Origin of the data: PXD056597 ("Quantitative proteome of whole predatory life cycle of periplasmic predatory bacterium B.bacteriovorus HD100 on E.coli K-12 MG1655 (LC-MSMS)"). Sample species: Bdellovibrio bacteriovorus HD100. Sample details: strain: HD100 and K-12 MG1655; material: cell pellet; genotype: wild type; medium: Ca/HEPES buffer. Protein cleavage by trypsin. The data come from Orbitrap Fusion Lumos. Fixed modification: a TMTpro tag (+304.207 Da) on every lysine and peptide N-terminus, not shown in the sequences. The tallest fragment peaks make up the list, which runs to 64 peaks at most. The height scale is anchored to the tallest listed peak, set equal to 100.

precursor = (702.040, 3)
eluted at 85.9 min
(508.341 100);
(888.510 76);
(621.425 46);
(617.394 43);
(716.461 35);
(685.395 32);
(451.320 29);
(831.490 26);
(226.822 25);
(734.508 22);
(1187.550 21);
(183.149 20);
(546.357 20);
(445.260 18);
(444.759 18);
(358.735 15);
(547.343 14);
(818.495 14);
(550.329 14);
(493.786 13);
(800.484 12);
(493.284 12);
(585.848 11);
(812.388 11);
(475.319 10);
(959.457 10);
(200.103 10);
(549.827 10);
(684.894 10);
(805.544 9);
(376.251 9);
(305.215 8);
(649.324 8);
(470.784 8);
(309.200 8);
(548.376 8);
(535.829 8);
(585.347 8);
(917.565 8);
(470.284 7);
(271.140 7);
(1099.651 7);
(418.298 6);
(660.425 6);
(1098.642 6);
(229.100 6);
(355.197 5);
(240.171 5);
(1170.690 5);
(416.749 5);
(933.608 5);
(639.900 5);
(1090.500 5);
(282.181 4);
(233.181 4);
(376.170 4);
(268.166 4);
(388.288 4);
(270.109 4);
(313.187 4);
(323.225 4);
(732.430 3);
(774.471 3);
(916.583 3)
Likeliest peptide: LEIGTVPMFYATASGSR
How sure: fairly high
Bond coverage: 9 of 16; Species: Bdellovibrio bacteriovorus
Identified fragments:
305.215 → whole tag
418.298 → b1
547.343 → b2
649.324 → y7
660.425 → b3
800.484 → b5-H2O
812.388 → y8
818.495 → b5
917.565 → b6
959.457 → y9
1090.500 → y10
1187.550 → y11